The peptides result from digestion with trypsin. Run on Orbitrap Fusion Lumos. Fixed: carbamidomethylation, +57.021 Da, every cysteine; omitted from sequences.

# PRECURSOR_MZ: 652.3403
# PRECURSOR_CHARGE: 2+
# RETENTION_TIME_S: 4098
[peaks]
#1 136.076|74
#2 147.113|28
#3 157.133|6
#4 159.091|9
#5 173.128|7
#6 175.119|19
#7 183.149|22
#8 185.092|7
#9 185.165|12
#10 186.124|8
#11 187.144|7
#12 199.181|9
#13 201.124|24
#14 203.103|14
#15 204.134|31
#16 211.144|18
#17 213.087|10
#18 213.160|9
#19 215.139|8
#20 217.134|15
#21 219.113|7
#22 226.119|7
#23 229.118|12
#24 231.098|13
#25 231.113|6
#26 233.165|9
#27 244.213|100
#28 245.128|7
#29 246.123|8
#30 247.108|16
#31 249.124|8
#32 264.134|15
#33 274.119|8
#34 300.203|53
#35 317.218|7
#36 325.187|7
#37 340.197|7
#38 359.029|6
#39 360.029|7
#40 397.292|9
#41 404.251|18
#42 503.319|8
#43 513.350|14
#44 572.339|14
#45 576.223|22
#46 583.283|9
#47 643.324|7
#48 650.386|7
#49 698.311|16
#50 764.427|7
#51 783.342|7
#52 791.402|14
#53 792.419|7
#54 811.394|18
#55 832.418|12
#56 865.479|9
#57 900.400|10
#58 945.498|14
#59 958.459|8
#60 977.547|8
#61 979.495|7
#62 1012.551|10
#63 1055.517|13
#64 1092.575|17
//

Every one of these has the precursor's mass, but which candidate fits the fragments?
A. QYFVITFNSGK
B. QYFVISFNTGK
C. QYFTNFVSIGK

Answer: C, QYFTNFVSIGK. b and y ions matched to peaks: 4 for A, 4 for B and 9 for C.

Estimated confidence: 0.99
Ion assignments: 136.076 (imm. Y); 147.113 (y1); 186.124 (y2-H2O); 204.134 (y2); 264.134 (a2); 274.119 (b2-H2O); 317.218 (y3); 404.251 (y4); 503.319 (y5); 650.386 (y6); 764.427 (y7); 783.342 (b6-H2O); 865.479 (y8); 1012.551 (y9)